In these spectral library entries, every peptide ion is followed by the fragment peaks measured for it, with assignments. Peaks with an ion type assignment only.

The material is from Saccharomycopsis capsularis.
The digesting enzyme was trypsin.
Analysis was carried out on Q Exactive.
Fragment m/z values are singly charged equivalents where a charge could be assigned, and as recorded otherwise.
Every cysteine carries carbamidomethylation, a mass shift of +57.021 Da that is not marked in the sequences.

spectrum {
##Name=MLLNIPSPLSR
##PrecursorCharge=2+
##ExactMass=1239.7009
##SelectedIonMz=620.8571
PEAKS
104.053 <7> [Imm-M]
175.118 <9> [y1]
200.139 <8> [internal-LN-CO]
217.136 <37> [a2]
228.134 <24> [internal-LN]
245.131 <30> [b2]
341.218 <8> [internal-LLN]
358.214 <6> [b3]
472.262 <10> [b4]
656.370 <100> [y6]
769.452 <10> [y7]
883.495 <19> [y8]
996.581 <6> [y9]
}
Estimated probability: 99%

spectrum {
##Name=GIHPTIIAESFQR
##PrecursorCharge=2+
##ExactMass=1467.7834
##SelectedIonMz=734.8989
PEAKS
110.071 <100> [Imm-H]
120.081 <5> [Imm-F]
143.118 <5> [a2]
153.101 <5> [b2-H2O]
171.112 <3> [b2]
175.118 <7> [y1]
181.097 <4> [internal-PT-H2O]
199.107 <5> [internal-PT]
235.118 <23> [internal-HP]
280.176 <3> [a3]
290.160 <74> [b3-H2O]
294.180 <5> [internal-PTI-H2O]
308.171 <51> [b3]
312.190 <3> [internal-PTI]
537.278 <10> [y4]
666.318 <3> [y5]
737.355 <11> [y6]
850.440 <15> [y7]
963.517 <5> [y8]
1046.548 <6> [y9-H2O]
1064.561 <13> [y9]
1161.621 <99> [y10]
1280.667 <14> [y11-H2O]
1298.668 <5> [y11]
}
Estimated probability: 99%

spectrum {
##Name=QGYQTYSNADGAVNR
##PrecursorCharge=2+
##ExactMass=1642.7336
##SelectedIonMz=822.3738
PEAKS
101.071 <8> [a1]
136.075 <100> [Imm-Y]
168.076 <20> [b2-H2O]
175.119 <27> [y1]
186.087 <20> [b2]
272.134 <10> [y2-NH3]
289.162 <11> [y2]
292.128 <21> [internal-YQ]
332.124 <23> [b3-NH3]
349.150 <43> [b3]
459.196 <12> [b4-H2O]
459.259 <7> [y4]
516.287 <79> [y5]
561.229 <11> [b5-NH3]
631.312 <11> [y6]
702.345 <14> [y7]
816.387 <19> [y8]
903.421 <54> [y9]
1066.481 <33> [y10]
1167.527 <28> [y11]
1278.573 <9> [y12-NH3]
1295.589 <8> [y12]
}
Estimated probability: 99%

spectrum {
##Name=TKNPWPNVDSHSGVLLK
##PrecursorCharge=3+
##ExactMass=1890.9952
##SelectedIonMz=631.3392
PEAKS
110.071 <12> [Imm-H]
129.102 <100> [y1-H2O]
130.086 <13> [y1-NH3]
147.112 <21> [y1]
159.091 <23> [Imm-W]
212.102 <13> [internal-NP]
212.138 <9> [b2-H2O]
230.149 <38> [b2]
256.143 <26> [internal-PW-CO]
260.196 <8> [y2]
284.138 <27> [internal-PW]
326.182 <6> [b3-H2O]
327.164 <6> [b3-NH3]
344.191 <24> [b3]
373.279 <5> [y3]
398.180 <15> [internal-NPW]
616.397 <7> [y6]
840.487 <6> [y8]
955.516 <7> [y9]
1247.661 <8> [y12-H2O]
1265.677 <74> [y12]
1451.754 <9> [y13]
}
Estimated probability: 99%

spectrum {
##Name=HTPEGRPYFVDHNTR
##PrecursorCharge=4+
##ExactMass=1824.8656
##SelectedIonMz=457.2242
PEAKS
110.071 <100> [Imm-H]
120.081 <19> [Imm-F]
136.075 <3> [Imm-Y]
175.119 <9> [y1]
199.107 <5> [internal-TP]
211.117 <4> [a2]
239.113 <17> [b2]
252.109 <4> [internal-HN]
276.166 <4> [y2]
321.651 <2> [y5²⁺]
390.207 <18> [y3]
460.721 <3> [b8-H2O²⁺]
527.267 <38> [y4]
534.251 <4> [b9-H2O²⁺]
642.290 <12> [y5]
736.852 <6> [y12-H2O²⁺]
741.361 <2> [y6]
1281.592 <7> [b11-H2O]
1361.657 <6> [y11]
1490.718 <12> [y12]
1587.757 <17> [y13]
}
Estimated probability: 99%